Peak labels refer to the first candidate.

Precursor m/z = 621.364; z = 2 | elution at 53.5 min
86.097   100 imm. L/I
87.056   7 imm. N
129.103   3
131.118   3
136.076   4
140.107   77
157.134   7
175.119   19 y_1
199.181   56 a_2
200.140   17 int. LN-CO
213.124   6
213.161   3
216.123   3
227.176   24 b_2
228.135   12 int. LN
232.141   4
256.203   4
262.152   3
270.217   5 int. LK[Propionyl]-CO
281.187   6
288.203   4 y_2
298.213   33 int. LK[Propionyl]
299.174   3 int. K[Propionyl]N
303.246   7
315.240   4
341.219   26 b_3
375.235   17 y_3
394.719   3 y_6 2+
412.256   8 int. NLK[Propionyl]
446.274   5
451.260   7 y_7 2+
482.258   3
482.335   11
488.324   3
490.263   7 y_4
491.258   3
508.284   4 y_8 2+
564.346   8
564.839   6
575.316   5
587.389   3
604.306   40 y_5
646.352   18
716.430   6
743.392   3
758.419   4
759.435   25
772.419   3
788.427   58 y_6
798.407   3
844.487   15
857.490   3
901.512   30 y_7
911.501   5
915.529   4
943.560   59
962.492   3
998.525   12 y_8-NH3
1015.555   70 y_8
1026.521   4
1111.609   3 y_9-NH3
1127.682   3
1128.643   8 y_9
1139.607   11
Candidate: LLNLK[Propionyl]NDSLR (probable)
Mods: propionylation on K5; Formula: C54H96N16O17; Monoisotopic mass: 1240.7139 Da; Protein match: Translin (TSN, Q15631); Position in protein: 183-192; Species: Homo sapiens; Observed mass: 1240.713 Da

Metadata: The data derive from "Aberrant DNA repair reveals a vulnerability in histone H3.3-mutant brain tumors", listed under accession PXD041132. This sample is of Homo sapiens origin. Conditions of this sample: strain: U2OS; material: cells (histone gel bands from total extract). Proteins were digested with trypsin. Instrument used: Q Exactive HF. Fragmentation used: HCD.